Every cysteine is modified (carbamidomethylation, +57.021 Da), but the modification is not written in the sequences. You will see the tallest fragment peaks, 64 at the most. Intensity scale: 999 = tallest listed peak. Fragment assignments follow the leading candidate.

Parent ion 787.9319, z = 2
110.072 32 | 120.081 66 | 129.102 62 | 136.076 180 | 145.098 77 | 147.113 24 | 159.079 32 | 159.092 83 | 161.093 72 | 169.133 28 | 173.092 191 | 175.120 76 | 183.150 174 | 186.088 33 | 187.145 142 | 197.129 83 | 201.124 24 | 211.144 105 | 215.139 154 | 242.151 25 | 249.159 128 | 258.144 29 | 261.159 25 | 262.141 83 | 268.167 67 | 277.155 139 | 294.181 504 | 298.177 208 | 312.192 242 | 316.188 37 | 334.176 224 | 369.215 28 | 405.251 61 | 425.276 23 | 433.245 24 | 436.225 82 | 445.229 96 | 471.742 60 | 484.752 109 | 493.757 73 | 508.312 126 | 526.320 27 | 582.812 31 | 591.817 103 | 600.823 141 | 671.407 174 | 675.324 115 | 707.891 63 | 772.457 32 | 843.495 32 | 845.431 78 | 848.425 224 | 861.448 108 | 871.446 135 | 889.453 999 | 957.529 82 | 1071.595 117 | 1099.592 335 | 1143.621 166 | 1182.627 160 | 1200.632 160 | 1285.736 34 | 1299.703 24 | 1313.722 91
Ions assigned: y2 = 161.093, y3 = 262.141, y12 = 1143.621, b6 = 675.324, b8 = 889.453, b8^2 = 445.229, b9^2 = 493.757, b10 = 1099.592, b11 = 1200.632, b11^2 = 600.823, b12 = 1313.722, b13^2 = 707.891, b8-H2O = 871.446, b8-H2O^2 = 436.225, b9-H2O^2 = 484.752, b11-H2O = 1182.627, b11-H2O^2 = 591.817, a10 = 1071.595, internal TA-CO = 145.098, internal TA = 173.092, internal PI-CO = 183.150, internal LT-CO = 187.145, internal LT-H2O = 197.129, internal PI = 211.144, internal LT = 215.139, internal LTP-H2O = 294.181, internal TLT-H2O = 298.177, internal LTP = 312.192, internal TLT = 316.188, internal LTPI = 425.276, imm F = 120.081
Candidates:
1) RFQAGDLTPITLTAA 55%
2) RFAQGDLTPITLTAA 15%
3) something unlisted 30%
Two adjacent residues could be the other way round.
Neutral mass: 1573.849 Da
Likely interfering peptide: IYGVWNATPNLTVK, 2+, precursor 788.43. Ions: y1 = 147.113, b2 = 277.155, b3 = 334.176, b4 = 433.245, y6 = 671.407, y7 = 772.457, y8 = 843.495, y12 = 1299.703

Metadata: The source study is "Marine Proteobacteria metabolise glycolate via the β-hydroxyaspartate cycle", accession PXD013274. The sample was sourced from Paracoccus denitrificans PD1222. Sample conditions: strain: PD1222; material: cells; time: mid-exponential phase; extract: SDS lysate, tryptic peptides (SP3). Digest: trypsin. The instrument in this experiment was Q Exactive.